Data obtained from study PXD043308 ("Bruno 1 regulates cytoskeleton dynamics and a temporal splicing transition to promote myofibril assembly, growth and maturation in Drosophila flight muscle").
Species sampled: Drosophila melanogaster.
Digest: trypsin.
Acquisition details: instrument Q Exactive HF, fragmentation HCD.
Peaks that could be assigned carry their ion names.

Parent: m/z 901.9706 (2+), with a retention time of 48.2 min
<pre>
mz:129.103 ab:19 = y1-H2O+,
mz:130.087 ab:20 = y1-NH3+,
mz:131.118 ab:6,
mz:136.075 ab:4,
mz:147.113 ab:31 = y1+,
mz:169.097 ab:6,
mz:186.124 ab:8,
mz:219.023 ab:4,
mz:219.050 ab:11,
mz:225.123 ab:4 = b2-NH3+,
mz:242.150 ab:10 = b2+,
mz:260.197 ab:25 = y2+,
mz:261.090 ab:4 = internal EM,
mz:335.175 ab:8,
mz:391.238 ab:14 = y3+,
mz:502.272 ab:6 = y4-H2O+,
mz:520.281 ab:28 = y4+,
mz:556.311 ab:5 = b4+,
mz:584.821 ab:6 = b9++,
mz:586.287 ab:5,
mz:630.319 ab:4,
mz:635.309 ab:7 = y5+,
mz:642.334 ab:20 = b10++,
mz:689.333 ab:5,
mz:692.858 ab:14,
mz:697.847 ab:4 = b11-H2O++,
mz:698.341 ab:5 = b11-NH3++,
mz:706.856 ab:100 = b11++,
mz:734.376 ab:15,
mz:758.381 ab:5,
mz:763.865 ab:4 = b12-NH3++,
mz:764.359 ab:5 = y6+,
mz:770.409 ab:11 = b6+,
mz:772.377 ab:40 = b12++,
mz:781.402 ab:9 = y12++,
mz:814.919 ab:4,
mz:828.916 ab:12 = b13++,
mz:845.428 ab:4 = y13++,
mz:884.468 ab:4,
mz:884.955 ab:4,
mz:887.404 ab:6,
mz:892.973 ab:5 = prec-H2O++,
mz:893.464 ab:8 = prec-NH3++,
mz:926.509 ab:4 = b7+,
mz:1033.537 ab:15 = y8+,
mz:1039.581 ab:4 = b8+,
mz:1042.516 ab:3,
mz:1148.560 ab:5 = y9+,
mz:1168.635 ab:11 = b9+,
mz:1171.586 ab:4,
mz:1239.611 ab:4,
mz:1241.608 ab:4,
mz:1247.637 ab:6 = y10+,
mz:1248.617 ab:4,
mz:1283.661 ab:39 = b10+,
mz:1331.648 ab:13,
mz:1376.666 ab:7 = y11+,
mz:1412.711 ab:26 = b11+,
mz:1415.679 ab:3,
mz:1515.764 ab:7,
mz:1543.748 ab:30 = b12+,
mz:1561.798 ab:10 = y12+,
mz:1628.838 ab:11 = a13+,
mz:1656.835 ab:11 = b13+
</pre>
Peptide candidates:
1. LQK[Carbamidomethyl]EVDRLEDEMIK 0.85
Calculated mass: 1801.9244 Da | Mass error: +1.2 ppm | Matched intensity: 79% | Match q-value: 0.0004 | Neutral mass: 1801.927 Da | Residues whose order the peaks leave open: none